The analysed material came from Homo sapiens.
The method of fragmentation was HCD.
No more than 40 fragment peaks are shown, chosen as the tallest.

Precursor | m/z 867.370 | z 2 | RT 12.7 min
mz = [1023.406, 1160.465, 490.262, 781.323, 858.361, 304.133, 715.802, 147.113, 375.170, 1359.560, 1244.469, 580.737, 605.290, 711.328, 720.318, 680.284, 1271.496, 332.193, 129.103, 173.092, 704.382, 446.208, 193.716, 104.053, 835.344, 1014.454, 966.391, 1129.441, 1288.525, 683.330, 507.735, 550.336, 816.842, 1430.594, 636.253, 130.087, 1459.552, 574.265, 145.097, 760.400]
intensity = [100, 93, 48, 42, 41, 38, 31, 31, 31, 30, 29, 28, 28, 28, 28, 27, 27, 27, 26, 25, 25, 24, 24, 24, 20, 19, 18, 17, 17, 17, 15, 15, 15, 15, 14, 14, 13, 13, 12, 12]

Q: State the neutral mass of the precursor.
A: Neutral mass = 2 × (m/z − 1.00728) = 1732.725 Da.

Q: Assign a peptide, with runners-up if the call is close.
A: TAMAAQHGMDDDGTGQK, 0.99

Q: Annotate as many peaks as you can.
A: y1 = 147.113 | y3 = 332.193 | y5 = 490.262 | y6 = 605.290 | y7 = 720.318 | y8 = 835.344 | y9 = 966.391 | y10 = 1023.406 | y11 = 1160.465 | y11++ = 580.737 | y12 = 1288.525 | y13 = 1359.560 | y13++ = 680.284 | y14 = 1430.594 | y14++ = 715.802 | y15++ = 781.323 | y16++ = 816.842 | b2 = 173.092 | b3 = 304.133 | b4 = 375.170 | b5 = 446.208 | b6 = 574.265 | b7 = 711.328 | b11 = 1129.441 | b12 = 1244.469 | b15 = 1459.552 | y1-H2O = 129.103 | y1-NH3 = 130.087 | y12-NH3 = 1271.496 | y12-NH3++ = 636.253 | a2 = 145.097 | a7 = 683.330 | precursor-H2O++ = 858.361 | M immonium = 104.053